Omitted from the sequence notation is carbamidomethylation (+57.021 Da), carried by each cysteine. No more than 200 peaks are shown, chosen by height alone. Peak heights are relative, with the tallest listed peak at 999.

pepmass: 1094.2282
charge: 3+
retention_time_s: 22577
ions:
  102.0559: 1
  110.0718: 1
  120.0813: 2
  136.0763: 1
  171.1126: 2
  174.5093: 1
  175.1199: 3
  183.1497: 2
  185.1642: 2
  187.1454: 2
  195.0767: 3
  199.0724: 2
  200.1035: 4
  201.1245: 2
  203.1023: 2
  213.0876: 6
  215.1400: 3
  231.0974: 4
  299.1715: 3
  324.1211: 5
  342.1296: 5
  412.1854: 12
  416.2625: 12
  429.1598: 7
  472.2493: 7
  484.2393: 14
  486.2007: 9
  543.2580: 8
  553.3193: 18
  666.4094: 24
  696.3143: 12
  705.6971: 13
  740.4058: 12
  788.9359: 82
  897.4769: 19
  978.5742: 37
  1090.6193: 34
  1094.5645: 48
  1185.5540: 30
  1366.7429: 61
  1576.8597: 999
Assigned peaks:
175.12	y1
416.26	y3
553.32	y4
666.41	y5
978.57	y8
1366.74	y11
740.41	y12(2+)
1576.86	y13
788.94	y13(2+)
231.10	b2
213.09	b2-H2O
342.13	b3-H2O
429.16	b4-H2O
102.06	a1
203.10	a2
171.11	int(AV)
187.15	int(IT-CO)
200.10	int(AQ)
201.12	int(SI)
215.14	int(IT)
299.17	int(VAQ)
110.07	immonium H
Proposed peptide: ETESITAEMAVAQETIPICEVAQLLHQLR - fairly confident
Chemical formula: C140H234N38O48S2 | Calculated monoisotopic mass: 3279.6479 Da | Precursor mass error: +4.5 ppm | Share of listed intensity explained: 85% | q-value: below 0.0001 | Protein: Putative 26s proteasome regulatory complex subunit (TGRH88_032270, A0A7J6KAN1) | Position in protein: 28-56 | Observed mass: 3279.663 Da | Residues the ladder does not order: E1-T2, E3-I16, C19-V21, A22-L24, Q27-L28

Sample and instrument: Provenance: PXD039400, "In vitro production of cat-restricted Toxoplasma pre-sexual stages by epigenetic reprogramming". The study covers Homo sapiens and Toxoplasma gondii RH. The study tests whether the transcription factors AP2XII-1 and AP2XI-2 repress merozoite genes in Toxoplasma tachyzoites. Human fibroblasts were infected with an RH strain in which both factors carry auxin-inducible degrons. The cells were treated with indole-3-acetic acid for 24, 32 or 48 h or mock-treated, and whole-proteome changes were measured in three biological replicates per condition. Sample details: strain: RH AP2XII-1 mAID / AP2XI-2 mAID; material: infected human foreskin fibroblast cells; genotype: AP2XII-1 and AP2XI-2 conditional double knockdown (auxin-inducible degron); treatment: indole-3-acetic acid (AP2 depletion); time: 48 h; medium: DMEM with 10% fetal bovine serum. Digestion: trypsin. Data acquired on Q Exactive HF.